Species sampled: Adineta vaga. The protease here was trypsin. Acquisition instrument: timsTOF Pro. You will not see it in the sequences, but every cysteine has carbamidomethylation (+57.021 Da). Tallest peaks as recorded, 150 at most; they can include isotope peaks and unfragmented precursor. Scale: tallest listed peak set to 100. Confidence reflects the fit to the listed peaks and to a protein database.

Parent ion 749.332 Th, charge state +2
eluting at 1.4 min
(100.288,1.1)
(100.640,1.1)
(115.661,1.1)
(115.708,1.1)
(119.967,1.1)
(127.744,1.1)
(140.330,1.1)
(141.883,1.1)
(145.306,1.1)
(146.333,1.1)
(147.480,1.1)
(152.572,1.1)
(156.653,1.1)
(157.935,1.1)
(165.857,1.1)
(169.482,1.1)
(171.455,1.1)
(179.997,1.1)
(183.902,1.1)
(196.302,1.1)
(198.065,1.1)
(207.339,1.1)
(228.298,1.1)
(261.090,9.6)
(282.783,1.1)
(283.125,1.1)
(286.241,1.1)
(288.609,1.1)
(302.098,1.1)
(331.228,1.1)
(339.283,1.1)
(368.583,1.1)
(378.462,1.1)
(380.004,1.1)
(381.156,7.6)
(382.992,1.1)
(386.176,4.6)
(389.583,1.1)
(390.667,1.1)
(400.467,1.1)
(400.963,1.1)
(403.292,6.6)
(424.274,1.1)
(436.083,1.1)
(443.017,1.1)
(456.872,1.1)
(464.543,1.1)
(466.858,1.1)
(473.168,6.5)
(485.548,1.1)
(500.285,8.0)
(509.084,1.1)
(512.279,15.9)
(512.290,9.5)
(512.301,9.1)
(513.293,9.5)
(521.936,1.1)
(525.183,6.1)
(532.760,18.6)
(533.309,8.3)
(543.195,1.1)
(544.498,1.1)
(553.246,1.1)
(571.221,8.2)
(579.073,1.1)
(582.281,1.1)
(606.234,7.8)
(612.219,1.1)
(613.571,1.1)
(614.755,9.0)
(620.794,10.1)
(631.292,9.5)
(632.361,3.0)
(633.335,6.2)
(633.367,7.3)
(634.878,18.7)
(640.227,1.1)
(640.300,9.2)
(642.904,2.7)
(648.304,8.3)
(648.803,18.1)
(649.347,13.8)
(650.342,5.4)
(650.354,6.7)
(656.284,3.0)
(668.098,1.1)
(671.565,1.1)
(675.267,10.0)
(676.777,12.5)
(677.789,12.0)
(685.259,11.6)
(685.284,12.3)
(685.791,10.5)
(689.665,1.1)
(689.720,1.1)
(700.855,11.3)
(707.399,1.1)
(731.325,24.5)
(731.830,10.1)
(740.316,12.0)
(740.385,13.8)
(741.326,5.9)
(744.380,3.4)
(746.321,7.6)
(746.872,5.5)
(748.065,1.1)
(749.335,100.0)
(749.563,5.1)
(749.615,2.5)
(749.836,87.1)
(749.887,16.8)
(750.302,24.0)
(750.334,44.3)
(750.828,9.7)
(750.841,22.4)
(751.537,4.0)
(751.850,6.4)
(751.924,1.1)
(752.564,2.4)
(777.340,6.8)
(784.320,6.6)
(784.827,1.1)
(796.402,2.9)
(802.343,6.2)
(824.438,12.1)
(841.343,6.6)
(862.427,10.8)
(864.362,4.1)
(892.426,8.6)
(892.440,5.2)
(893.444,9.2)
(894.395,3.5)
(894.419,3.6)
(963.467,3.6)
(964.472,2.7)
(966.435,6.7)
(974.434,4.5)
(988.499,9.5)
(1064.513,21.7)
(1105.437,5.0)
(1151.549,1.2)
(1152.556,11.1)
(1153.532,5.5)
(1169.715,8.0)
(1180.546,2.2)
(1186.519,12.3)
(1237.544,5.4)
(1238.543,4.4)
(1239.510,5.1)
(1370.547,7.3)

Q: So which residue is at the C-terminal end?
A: Residue: lysine (K).

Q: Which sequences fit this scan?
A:
#1 SDGSSTANEHHIDK (0.98)

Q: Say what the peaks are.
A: 512.279 -> y4, 532.760 -> y9^2+, 606.234 -> b7, 648.304 -> y12^2+, 649.347 -> y5, 650.354 -> y5 isotope, 740.316 -> p-18^2+, 749.335 -> p^2+, 749.836 -> p^2+ isotope, 750.334 -> p^2+ 2nd isotope, 750.841 -> p^2+ 3rd isotope, 892.426 -> y7, 963.467 -> y8, 964.472 -> y8 isotope, 1064.513 -> y9, 1105.437 -> b11-18, 1151.549 -> y10

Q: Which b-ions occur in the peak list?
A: b7.

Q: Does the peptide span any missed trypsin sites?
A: No, none.

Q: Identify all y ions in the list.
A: y4, y5, y7, y8, y9, y10 and y12.

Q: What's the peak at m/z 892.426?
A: The ion y7 gives the peak at m/z 892.426; it corresponds to the last 7 residues (NEHHIDK), charge 1+.